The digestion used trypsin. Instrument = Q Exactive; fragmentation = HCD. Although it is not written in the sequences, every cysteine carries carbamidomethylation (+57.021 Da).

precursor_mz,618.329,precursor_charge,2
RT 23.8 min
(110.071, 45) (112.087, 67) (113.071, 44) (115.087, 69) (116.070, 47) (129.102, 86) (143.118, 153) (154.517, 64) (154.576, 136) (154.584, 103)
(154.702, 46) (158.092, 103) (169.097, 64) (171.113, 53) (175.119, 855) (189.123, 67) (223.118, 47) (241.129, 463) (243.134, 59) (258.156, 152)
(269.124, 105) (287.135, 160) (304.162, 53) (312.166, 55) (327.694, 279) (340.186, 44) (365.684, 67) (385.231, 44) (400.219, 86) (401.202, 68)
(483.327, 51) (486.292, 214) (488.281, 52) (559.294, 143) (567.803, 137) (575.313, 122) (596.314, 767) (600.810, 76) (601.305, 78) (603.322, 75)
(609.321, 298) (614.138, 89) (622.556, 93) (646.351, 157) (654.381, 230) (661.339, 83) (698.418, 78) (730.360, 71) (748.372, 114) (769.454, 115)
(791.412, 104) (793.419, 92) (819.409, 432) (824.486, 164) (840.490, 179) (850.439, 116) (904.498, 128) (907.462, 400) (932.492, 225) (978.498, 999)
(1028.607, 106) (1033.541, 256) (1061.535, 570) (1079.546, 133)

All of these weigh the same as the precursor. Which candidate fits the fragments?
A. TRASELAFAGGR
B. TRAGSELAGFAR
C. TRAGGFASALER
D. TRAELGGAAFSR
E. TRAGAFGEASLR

Which one? C, TRAGGFASALER. The b and y ions that match come to 6 for A, 7 for B, 16 for C, 6 for D and 9 for E.

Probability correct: 99%
Interpreted peaks:
175.119  y1 +R
304.162  y2 +E
488.281  y4 +AL
575.313  y5 +S
646.351  y6 +A
793.419  y7 +F
850.439  y8 +G
907.462  y9 +G
978.498  y10 +A
567.803  y11^2+ +R
258.156  b2 +TR
661.339  b7
748.372  b8 +S
819.409  b9 +A
932.492  b10 +L
1061.535  b11 +E
158.092  y1-17
287.135  y2-17
400.219  y3-17
559.294  y11-17^2+
241.129  b2-17
312.166  b3-17
730.360  b8-18
365.684  b8-18^2+
401.202  b9-18^2+
791.412  a9
904.498  a10
1033.541  a11
609.321  p-18^2+
243.134  int LE
112.087  imm. R-17